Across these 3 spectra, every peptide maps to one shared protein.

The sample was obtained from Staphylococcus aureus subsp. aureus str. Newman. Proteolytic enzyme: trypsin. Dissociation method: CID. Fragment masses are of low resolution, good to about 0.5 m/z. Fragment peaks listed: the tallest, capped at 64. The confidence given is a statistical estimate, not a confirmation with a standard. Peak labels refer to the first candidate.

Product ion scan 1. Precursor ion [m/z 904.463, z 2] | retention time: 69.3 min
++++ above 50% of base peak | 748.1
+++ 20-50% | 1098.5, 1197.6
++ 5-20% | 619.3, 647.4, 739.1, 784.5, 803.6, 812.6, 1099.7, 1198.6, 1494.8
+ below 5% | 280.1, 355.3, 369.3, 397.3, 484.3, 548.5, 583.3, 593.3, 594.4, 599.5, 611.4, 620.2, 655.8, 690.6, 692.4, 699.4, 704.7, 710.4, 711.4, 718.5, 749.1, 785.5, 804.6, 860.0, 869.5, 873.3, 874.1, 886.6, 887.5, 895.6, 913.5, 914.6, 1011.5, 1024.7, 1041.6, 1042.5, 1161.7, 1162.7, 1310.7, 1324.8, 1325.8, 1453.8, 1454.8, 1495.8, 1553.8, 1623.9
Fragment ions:
* 484.3 = y4
* 647.4 = y5
* 784.5 = y6
* 913.5 = y7
* 1041.6 = y8
* 1098.5 = y9
* 1197.6 = y10
* 599.5 = y10++
* 1310.7 = y11
* 655.8 = y11++
* 1494.8 = y13
* 748.1 = y13++
* 710.4 = b7
* 1453.8 = b13
* 739.1 = y13-H2O++
* 803.6 = y14-H2O++ or b15-H2O++
* 812.6 = y14++ or b15++
* 711.4 = b7 isotope
* 785.5 = y6 isotope
* 914.6 = y7 isotope
* 1042.5 = y8 isotope
* 1099.7 = y9 isotope
* 1198.6 = y10 isotope
* 1495.8 = y13 isotope
Interpretation: ALEPSIVGQEHYEVAR(+10) [almost certain]

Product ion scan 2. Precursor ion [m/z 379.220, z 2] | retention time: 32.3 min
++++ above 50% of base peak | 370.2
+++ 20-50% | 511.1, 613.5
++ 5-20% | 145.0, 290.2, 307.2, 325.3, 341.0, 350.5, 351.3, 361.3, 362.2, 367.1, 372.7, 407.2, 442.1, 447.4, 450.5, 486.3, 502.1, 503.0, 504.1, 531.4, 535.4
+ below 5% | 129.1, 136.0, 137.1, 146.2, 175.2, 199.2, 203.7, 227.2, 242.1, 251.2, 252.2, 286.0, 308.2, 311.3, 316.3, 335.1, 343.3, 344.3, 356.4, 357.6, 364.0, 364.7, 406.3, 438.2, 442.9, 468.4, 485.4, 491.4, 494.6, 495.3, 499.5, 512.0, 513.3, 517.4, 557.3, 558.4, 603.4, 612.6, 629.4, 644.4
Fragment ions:
* 351.3 = y3
* 450.5 = y4
* 613.5 = y5
* 307.2 = y5++
* 145.0 = b2
* 407.2 = b4
* 603.4 = b6
* 290.2 = b3-H2O
* 486.3 = b5-H2O
* 370.2 = precursor-H2O++
Interpretation: GSYVPVK(+8) [almost certain]

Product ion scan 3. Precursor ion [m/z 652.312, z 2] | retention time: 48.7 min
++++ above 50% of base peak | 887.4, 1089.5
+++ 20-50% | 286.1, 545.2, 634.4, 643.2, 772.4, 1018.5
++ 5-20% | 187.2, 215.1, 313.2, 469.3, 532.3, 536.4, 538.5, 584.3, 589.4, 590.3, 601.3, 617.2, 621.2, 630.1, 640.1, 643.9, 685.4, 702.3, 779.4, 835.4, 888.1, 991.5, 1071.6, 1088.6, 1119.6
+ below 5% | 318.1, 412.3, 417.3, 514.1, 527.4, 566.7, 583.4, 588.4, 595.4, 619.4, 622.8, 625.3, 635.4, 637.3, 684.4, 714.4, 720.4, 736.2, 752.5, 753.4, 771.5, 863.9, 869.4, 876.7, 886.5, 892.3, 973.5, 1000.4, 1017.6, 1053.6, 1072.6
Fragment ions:
* 313.2 = y2
* 412.3 = y3
* 469.3 = y4
* 584.3 = y5
* 685.4 = y6
* 772.4 = y7
* 887.4 = y8
* 1018.5 = y9
* 1089.5 = y10
* 545.2 = y10++
* 215.1 = b2
* 286.1 = b3
* 417.3 = b4
* 532.3 = b5
* 619.4 = b6
* 720.4 = b7
* 835.4 = b8
* 892.3 = b9
* 991.5 = b10
* 1119.6 = b11
* 869.4 = y8-H2O
* 1000.4 = y9-H2O
* 1071.6 = y10-H2O
* 536.4 = y10-H2O++
* 601.3 = b6-H2O
* 702.3 = b7-H2O
* 973.5 = b10-H2O
* 187.2 = a2
* 643.2 = precursor-H2O++
* 1072.6 = y10-H2O isotope
Interpretation: TIAMDSTDGVQR(+10) [almost certain]

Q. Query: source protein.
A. ATP synthase subunit beta (atpD, A6QIU7).

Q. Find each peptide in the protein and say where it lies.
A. TIAMDSTDGVQR (58-69), ALEPSIVGQEHYEVAR (350-365), GSYVPVK (422-428).

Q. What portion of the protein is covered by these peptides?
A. The peptides cover 35 of the 470 residues, i.e. 7%.